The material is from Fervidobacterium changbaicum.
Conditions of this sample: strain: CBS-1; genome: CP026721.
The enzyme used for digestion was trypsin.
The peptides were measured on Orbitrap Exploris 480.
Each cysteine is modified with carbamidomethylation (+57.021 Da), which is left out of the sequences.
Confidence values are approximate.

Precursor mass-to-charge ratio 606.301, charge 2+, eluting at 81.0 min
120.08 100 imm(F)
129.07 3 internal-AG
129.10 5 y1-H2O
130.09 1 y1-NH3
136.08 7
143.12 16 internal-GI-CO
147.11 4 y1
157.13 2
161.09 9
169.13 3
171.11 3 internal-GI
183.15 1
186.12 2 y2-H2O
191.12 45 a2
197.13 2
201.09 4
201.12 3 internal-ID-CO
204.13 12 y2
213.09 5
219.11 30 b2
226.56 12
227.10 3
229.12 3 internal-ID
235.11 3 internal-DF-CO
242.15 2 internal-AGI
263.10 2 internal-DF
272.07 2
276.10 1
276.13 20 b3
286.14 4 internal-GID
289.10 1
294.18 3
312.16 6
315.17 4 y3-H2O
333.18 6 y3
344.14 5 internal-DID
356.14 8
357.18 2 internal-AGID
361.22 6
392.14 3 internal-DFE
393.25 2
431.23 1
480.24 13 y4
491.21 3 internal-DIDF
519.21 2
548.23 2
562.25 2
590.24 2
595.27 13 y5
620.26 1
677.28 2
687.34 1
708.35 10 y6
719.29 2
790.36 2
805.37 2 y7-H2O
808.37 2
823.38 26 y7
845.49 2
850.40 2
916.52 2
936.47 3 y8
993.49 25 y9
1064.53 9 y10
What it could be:
* FAGIDIDFEGK (0.99)
Chemical formula: C56H82N12O18
Matched intensity: 79%
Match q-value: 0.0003
Protein: BMP family ABC transporter substrate-binding protein (CBS1_08005, A0ABX5QT34)
Organism: Fervidobacterium changbaicum
Precursor neutral mass: 1210.587 Da
Stretches of unproven order: none